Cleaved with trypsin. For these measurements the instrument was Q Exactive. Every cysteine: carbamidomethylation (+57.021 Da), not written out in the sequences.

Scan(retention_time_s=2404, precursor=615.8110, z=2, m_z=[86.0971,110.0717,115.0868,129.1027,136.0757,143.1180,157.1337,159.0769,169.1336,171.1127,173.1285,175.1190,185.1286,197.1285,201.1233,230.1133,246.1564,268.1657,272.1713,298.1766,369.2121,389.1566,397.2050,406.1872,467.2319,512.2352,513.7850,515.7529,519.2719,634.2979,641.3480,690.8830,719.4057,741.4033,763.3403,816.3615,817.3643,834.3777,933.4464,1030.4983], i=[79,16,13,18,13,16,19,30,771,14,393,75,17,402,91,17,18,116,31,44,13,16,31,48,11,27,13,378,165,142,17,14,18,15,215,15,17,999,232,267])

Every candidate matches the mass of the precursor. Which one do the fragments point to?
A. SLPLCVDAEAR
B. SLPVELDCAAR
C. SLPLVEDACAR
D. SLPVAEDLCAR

D.

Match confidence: secure, 99%
Annotated peaks: 86.0971: immonium L/I, 143.1180: int(VA-CO), 169.1336: int(PV-CO), 171.1127: int(VA), 173.1285: a2, 175.1190: y1, 197.1285: int(PV), 201.1233: b2, 246.1564: y2, 268.1657: int(PVA), 298.1766: b3, 389.1566: y3-NH3, 397.2050: int(PVAE), 406.1872: y3, 467.2319: y8 2+, 512.2352: int(PVAED), 515.7529: y9 2+, 519.2719: y4, 634.2979: y5, 763.3403: y6, 816.3615: y7-H2O, 834.3777: y7, 933.4464: y8, 1030.4983: y9